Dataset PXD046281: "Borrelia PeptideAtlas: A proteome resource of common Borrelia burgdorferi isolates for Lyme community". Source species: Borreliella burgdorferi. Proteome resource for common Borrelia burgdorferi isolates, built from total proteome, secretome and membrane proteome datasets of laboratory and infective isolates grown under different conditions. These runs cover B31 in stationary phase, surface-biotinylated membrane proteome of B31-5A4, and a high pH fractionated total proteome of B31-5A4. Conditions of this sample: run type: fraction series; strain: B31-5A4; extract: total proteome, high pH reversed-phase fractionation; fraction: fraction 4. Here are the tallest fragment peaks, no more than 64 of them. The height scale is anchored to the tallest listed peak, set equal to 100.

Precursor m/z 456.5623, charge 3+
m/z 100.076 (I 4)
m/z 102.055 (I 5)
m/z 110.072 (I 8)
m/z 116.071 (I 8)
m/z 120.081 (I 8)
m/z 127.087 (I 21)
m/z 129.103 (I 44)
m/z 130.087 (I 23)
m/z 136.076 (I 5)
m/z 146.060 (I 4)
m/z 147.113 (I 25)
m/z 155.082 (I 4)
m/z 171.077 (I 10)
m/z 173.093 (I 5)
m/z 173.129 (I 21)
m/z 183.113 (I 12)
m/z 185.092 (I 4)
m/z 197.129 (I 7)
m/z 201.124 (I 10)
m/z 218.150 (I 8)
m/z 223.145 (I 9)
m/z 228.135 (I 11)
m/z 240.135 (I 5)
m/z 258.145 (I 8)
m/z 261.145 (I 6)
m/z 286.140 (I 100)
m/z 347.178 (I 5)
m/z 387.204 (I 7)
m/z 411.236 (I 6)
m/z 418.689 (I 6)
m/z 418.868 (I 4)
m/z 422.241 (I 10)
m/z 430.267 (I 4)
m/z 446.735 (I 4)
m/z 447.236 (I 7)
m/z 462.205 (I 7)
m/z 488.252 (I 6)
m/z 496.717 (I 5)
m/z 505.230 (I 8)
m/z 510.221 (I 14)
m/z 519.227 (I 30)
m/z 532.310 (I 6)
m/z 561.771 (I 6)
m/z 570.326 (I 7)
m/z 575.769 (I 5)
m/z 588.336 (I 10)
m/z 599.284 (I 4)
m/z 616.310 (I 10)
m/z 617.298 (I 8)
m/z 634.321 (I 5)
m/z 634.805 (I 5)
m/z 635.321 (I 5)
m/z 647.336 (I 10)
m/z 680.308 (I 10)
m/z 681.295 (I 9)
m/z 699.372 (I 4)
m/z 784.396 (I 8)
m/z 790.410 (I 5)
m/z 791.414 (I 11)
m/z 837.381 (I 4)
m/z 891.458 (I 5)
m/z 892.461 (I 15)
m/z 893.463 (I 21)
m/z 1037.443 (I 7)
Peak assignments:
147.113,y1
218.150,y2
418.868,y10+++
228.135,b2
570.326,b5
1037.443,b8
519.227,b8++
575.769,b9++
129.103,y1-H2O
130.087,y1-NH3
201.124,y2-NH3
561.771,y9-H2O++
510.221,b8-H2O++
Rank 1: LNVN[+0.9840]KS[+79.9663]NWLAK - 55% or LNVNKS[+79.9663]N[+0.9840]WLAK - 20% or LN[+0.9840]VNKS[+79.9663]NWLAK - 15%
The peaks do not settle the modification site.
Neutral mass: 1366.665 Da